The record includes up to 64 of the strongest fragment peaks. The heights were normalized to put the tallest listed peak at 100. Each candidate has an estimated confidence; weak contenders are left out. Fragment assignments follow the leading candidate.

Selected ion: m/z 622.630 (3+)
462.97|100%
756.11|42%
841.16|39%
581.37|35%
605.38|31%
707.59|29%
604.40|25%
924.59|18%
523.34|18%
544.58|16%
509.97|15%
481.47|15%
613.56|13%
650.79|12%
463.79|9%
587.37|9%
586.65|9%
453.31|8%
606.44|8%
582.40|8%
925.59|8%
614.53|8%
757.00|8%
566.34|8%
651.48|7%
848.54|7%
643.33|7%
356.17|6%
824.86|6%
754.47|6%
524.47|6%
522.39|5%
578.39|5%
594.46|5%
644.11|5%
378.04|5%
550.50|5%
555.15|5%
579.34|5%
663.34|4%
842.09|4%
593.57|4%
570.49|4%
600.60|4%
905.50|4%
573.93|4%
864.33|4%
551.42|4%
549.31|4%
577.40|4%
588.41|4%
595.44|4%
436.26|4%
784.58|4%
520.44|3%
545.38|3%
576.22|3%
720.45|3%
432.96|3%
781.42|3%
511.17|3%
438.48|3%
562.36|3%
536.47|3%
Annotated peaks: nothing assigned
Proposed sequence: not identified
Precursor neutral mass: 1864.868 Da

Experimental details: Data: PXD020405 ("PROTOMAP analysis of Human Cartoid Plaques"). Taxonomy: Homo sapiens. Sample conditions: material: carotid atherosclerotic plaque tissue; clinical group: carotid atherosclerosis; method: SDS-PAGE in-gel tryptic digest, label-free LC-MS/MS; fraction: gel band 11. Proteins were digested with trypsin. Fragmented by CID. Fragments were measured at unit resolution, so match them within 0.5 m/z.